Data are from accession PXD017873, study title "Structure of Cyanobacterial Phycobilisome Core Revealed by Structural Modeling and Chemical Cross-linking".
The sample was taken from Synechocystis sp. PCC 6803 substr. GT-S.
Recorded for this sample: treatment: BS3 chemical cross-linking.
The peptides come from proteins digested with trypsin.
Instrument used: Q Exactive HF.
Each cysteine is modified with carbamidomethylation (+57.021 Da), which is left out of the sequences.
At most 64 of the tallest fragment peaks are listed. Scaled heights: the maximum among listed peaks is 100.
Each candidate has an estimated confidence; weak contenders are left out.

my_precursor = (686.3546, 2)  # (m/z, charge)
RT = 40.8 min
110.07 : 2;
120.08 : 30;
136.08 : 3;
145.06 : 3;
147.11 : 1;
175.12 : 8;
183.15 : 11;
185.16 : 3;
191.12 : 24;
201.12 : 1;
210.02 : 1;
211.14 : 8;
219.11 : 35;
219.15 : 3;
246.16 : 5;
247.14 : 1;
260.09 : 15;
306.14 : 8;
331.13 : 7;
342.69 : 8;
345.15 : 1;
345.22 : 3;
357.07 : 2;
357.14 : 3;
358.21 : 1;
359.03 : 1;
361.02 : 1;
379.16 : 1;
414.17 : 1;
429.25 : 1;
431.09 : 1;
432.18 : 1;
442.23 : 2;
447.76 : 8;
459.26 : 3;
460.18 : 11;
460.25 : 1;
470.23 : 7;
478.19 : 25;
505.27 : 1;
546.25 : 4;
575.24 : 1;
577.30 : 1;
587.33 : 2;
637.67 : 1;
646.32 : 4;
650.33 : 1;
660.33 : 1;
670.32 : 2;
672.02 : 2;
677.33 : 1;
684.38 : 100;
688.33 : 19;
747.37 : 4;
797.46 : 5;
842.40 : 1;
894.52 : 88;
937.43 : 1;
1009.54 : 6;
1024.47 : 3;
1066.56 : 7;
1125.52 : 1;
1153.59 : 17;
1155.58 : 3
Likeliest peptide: FASGDPIPQNVAR (0.99)
Mods: none
Chemical formula: C60H94N18O19
Monoisotopic mass: 1370.6943 Da
Precursor error: +0.3 ppm
Explained intensity: 88%
Bonds covered: 11 of 12
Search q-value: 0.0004
Protein's organism: Synechocystis sp.
Observed mass: 1370.695 Da
Specificity: one end was not made by the enzyme
Assigned peaks: 120.08 Imm-F, 145.06 internal-SG, 175.12 y1, 183.15 internal-PI-CO, 191.12 a2, 211.14 internal-PI, 219.11 b2, 246.16 y2, 260.09 internal-SGD, 306.14 b3, 331.13 internal-ASGD, 342.69 y6²⁺, 345.15 b4-H2O, 345.22 y3, 357.14 internal-SGDP, 447.76 y8²⁺, 459.26 y4, 460.18 b5-H2O, 478.19 b5, 505.27 y9²⁺, 575.24 b6, 577.30 y11²⁺, 587.33 y5, 670.32 b7-H2O, 684.38 y6, 688.33 b7, 797.46 y7, 894.52 y8, 1009.54 y9, 1066.56 y10, 1153.59 y11